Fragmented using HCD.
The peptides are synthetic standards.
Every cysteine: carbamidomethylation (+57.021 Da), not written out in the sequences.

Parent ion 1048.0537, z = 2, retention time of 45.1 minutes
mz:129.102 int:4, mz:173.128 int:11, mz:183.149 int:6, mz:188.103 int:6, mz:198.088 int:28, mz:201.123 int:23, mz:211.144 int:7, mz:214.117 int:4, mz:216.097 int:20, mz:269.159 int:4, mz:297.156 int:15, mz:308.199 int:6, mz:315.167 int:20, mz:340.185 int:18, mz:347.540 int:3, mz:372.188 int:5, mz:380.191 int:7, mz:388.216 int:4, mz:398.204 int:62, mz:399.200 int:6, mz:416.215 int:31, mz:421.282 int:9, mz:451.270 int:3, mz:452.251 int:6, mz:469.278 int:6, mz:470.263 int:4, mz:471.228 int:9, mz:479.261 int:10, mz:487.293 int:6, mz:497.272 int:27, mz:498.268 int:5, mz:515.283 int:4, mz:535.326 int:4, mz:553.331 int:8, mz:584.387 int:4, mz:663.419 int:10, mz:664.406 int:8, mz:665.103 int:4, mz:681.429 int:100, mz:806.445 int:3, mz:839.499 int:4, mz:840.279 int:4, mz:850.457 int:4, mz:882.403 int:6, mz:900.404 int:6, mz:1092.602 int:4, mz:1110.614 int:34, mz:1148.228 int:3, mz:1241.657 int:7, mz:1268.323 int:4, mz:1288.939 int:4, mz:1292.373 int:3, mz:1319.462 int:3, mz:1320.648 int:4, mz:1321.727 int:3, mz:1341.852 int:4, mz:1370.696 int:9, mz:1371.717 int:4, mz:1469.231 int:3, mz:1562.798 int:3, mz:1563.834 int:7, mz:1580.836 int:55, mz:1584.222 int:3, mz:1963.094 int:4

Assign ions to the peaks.
681.429 y6, 398.204 b4-18, 1580.836 y15, 1110.614 y11, 416.215 b4, 198.088 int(NT-18), 497.272 b5-18, 201.123 b2, 216.097 int(NT), 315.167 b3, 340.185 int(PIE), 297.156 b3-18, 173.128 a2, 471.228 int(PIEM), 421.282 int(PPLL), 1370.696 y13, 664.406 y6-17, 211.144 int(PI), 1241.657 y12, 183.149 int(PI-28), 308.199 int(PPL), 188.103 int(NT-28), 388.216 a4, 1092.602 y11-18, 535.326 int(PPLLN), 515.283 b5, 129.102 y1-18, 839.499 y8, 214.117 int(VN)

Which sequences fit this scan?
TVNTVPIEMPSSGTPPLLNK (confident)